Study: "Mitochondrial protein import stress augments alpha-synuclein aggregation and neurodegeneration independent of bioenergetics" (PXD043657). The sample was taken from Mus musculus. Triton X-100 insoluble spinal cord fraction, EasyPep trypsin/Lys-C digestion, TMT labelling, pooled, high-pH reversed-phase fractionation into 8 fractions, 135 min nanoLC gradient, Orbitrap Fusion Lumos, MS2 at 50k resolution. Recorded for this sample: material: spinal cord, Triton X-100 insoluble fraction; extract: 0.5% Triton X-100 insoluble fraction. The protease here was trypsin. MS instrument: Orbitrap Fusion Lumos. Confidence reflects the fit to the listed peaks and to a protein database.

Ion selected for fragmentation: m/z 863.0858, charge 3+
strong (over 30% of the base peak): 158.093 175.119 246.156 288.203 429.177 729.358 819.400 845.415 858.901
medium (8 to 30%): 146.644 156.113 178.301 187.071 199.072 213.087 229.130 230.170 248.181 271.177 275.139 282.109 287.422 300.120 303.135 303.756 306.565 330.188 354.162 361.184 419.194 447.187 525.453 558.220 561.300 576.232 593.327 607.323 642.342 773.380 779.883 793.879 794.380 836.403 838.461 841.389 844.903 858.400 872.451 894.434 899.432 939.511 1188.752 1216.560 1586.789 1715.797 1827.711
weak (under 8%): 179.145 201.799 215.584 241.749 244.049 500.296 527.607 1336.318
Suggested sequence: (tmt)-SGERPVTAGEEDEEVPDSIDAR
Certainty: high, 90%
Other possibilities: none in contention
Mods: a TMT 6/10/11-plex tag on the N-terminus; Explained intensity: 46%; Cleavages seen: 10 of 21; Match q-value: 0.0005; Protein's organism: Mus musculus; Observed mass: 2586.236 Da; Stretches of unproven order: S1-R4, P5-E10, E11-D12, P16-D17, S18-I19
Peaks accounted for:
175.119,y1 +R
246.156,y2 +A
361.184,y3 +D
561.300,y5 +SI
773.380,y7 +PD
872.451,y8 +V
330.188,b4²⁺
607.323,b10²⁺
729.358,b12²⁺ +ED
793.879,b13²⁺ +E
1715.797,b14 +E
858.400,b14²⁺
158.093,y1-NH3
229.130,y2-NH3
642.342,b4-NH3
838.461,b6-NH3
939.511,b7-NH3
282.109,int. PDS-H2O
300.120,int. PDS
230.170,tag ion
794.380,b13²⁺ iso1
858.901,b14²⁺ iso1